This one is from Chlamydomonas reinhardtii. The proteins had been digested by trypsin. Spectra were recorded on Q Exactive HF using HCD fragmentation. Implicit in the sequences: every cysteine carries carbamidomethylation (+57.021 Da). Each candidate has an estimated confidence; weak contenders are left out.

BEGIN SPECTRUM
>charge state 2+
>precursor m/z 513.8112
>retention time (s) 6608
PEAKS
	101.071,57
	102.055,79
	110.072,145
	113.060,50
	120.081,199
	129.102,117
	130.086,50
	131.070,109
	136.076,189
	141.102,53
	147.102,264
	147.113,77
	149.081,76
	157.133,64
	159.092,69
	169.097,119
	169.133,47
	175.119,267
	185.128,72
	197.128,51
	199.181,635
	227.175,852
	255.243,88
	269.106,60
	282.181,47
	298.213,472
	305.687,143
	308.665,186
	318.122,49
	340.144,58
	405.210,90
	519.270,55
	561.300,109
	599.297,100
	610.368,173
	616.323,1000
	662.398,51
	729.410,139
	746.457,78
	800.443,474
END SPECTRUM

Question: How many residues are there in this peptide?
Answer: 9 residues in total.

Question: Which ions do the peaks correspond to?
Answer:
175.119 → y1
519.270 → y4
616.323 → y5
308.665 → y5++
729.410 → y6
800.443 → y7
227.175 → b2
298.213 → b3
318.122 → y2-NH3
599.297 → y5-NH3
199.181 → a2
141.102 → int PA-CO
157.133 → int LA-CO
169.097 → int PA
185.128 → int LA
282.181 → int ALP

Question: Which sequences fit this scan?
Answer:
1. LLALPALCR (confidence 99%)

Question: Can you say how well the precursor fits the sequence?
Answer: Calc. m/z 513.8101, error +2.2 ppm.